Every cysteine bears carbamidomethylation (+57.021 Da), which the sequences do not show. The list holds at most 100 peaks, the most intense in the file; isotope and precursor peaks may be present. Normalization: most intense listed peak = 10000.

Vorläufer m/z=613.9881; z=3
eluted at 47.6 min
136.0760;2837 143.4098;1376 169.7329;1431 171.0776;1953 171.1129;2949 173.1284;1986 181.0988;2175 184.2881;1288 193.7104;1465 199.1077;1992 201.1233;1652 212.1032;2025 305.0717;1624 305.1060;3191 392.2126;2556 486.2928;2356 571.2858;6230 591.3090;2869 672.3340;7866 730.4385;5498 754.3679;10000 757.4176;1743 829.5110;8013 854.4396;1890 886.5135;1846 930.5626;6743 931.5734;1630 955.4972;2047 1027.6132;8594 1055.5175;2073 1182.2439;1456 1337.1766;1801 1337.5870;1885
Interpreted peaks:
136.0760,immonium Y
201.1233,y2-NH3
392.2126,y4
571.2858,b5
591.3090,y6
672.3340,b6
754.3679,y7
854.4396,b8-H2O
955.4972,b9-H2O
1055.5175,y10
First choice: RDAIDTLSTLYAQSSAK - 0.90
Modified residues: none
Elemental formula: C78H130N22O29
Precursor mass error: +2.7 ppm
Residues the ladder does not order: R1-D5, S8-L10, A12-Q13, S14-K17

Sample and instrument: Sample species: Sordaria macrospora. For digestion, trypsin was used. Fragmentation: HCD; instrument: Q Exactive HF.